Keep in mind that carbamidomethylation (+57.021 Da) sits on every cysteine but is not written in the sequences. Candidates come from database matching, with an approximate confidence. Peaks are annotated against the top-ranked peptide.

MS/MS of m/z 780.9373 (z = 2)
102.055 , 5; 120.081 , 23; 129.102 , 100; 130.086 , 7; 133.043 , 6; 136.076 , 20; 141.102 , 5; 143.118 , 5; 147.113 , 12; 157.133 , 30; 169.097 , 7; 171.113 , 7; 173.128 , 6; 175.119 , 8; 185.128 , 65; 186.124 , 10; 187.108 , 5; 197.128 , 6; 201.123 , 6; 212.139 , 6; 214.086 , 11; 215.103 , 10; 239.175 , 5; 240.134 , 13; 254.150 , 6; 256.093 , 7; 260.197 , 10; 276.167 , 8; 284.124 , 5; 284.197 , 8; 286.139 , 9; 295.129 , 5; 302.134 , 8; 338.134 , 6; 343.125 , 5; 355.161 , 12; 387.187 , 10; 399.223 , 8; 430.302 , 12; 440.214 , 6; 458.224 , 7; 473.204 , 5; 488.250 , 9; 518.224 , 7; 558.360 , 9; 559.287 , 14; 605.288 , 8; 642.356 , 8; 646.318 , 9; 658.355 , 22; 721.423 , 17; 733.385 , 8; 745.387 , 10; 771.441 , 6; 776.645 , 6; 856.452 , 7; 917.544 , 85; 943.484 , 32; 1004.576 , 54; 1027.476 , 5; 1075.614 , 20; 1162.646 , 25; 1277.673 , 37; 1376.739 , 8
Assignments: [(129.10, "y_1-H2O"), (917.54, "y_8"), (185.13, "b_2"), (1004.58, "y_9"), (1277.67, "y_12"), (157.13, "a_2"), (1162.65, "y_11"), (658.36, "internal-PVYQAV"), (1075.61, "y_10"), (136.08, "imm Y"), (721.42, "y_6"), (559.29, "internal-PVYQA"), (430.30, "y_4"), (147.11, "y_1"), (260.20, "y_2"), (215.10, "internal-VD"), (558.36, "y_5"), (488.25, "internal-PVYQ"), (286.14, "internal-AVD"), (284.20, "b_3"), (1376.74, "y_13"), (302.13, "internal-VDS"), (399.22, "b_4"), (130.09, "y_1-NH3"), (171.11, "internal-AV"), (197.13, "internal-PV"), (187.11, "internal-VD-CO"), (284.12, "internal-VDS-H2O"), (143.12, "internal-AV-CO")]
Suggested sequence: LAVDSASPVYQAVIK (99%)
Modifications: none
Molecular formula: C71H117N17O22
Calculated monoisotopic mass: 1559.8559 Da
Intensity explained: 68%
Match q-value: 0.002
Species: Homo sapiens
Order not fixed by the main ion series: L1-A2, P8-V9, A12-V13

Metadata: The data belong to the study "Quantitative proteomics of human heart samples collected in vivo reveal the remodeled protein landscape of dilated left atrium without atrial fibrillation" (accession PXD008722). The sample under study is from Homo sapiens. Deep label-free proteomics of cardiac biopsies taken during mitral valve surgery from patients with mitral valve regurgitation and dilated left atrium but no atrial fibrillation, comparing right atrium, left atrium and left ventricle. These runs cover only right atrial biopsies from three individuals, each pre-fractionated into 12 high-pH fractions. The sample: material: right atrium biopsy; clinical group: mitral valve regurgitation; fraction: 11. Cleaved with trypsin. Measured on Q Exactive (HCD).